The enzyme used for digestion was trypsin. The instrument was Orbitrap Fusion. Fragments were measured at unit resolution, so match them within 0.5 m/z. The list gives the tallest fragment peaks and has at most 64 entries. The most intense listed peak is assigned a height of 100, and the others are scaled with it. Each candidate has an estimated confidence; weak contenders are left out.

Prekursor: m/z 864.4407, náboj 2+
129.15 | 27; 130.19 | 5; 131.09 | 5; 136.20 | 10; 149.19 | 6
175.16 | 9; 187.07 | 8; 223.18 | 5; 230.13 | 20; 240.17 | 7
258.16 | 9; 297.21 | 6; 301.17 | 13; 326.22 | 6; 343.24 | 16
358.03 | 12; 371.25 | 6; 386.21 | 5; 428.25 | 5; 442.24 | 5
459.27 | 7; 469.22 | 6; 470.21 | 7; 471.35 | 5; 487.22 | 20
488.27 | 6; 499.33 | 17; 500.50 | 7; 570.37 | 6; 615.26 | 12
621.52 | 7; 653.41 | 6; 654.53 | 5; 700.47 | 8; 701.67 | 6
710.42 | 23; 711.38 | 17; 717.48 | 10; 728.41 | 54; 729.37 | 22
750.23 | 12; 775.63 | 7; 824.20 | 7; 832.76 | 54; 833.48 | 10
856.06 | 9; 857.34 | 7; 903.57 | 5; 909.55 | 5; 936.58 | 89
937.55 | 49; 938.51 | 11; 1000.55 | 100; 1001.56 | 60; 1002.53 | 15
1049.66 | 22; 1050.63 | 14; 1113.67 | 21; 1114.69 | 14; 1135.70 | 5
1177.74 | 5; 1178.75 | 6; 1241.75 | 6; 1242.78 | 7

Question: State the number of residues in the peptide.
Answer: Its length is 17 residues.

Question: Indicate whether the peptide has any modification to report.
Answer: Yes. To be listed: oxidation on M11.

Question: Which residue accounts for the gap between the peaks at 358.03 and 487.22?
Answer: That is a gap of 129.19, so it matches glutamate (E) (residue mass 129.04).

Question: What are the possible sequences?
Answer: NDAGEKLPSVM(ox)AGVPAR
How sure: near certain

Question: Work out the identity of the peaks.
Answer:
mz,ion
175.16,y1
230.13,b2
301.17,b3
326.22,y3-NH3
343.24,y3
358.03,b4
442.24,y4
459.27,a5
469.22,b5-H2O
470.21,b5-NH3
487.22,b5
488.27,b5 iso1
499.33,y5
500.50,y5 iso1
570.37,y6
615.26,b6
621.52,y12²⁺
710.42,b7-H2O
717.48,y7
728.41,b7
729.37,b7 iso1
750.23,y15²⁺
903.57,y9
1000.55,y10
1001.56,y10 iso1
1113.67,y11
1114.69,y11 iso1
1241.75,y12

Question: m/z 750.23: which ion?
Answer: The annotation at m/z 750.23 is y15²⁺, which stands for the last 15 residues (AGEKLPSVMAGVPAR), charge 2+.

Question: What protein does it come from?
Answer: WD repeat-containing protein 62 (WDR62, O43379), residues 12 to 28.